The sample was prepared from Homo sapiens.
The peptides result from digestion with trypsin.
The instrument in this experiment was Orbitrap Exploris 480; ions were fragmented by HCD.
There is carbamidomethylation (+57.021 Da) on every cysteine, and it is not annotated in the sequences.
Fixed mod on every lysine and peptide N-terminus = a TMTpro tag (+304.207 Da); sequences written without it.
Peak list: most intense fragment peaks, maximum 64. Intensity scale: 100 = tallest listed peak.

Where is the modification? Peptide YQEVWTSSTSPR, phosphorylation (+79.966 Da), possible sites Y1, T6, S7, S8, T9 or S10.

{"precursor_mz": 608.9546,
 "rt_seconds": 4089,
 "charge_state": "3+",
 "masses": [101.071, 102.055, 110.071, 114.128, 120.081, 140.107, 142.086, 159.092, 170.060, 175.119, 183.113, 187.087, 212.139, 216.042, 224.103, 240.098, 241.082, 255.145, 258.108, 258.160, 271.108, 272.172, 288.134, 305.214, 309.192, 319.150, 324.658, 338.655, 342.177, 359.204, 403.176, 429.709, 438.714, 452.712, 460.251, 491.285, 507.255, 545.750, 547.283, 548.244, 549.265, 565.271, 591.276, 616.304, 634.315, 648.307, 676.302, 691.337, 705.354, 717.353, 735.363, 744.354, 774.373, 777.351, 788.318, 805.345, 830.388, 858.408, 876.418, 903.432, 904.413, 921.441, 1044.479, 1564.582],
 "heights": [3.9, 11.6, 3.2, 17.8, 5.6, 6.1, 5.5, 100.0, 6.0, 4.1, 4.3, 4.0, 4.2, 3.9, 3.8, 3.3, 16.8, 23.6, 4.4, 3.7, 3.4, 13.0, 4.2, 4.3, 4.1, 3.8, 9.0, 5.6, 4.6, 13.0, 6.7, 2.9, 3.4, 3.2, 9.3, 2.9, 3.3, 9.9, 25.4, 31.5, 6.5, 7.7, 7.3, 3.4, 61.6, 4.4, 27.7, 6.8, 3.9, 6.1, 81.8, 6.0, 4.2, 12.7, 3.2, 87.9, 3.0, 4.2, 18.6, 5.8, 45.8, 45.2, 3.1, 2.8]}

It sits on Y1: Y[Phospho]QEVWTSSTSPR. Compatible with y7 at 735.363, b3 at 805.345 and b4 at 904.413: Y1. Not compatible: T6. Y1 fits y6 at 634.315, y7 at 735.363 and b3 at 805.345; the alternative, S7, fails to. For y6 at 634.315, y7 at 735.363 and b3 at 805.345, Y1 gives a match and placement on S8 gives none.

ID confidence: secure, 99%
Peak assignments: 175.119 -> y1, 272.172 -> y2, 359.204 -> y3, 460.251 -> y4, 547.283 -> y5, 634.315 -> y6, 735.363 -> y7, 921.441 -> y8, 548.244 -> b1, 676.302 -> b2, 805.345 -> b3, 904.413 -> b4, 255.145 -> y2-NH3, 342.177 -> y3-NH3, 616.304 -> y6-H2O, 717.353 -> y7-H2O, 903.432 -> y8-H2O, 452.712 -> y8-NH3++, 788.318 -> b3-NH3, 648.307 -> a2, 777.351 -> a3, 876.418 -> a4, 240.098 -> int QE-H2O, 258.108 -> int QE, 288.134 -> int WT, 101.071 -> Q immonium, 102.055 -> E immonium, 159.092 -> W immonium, 216.042 -> Y(ph) immonium, 305.214 -> whole tag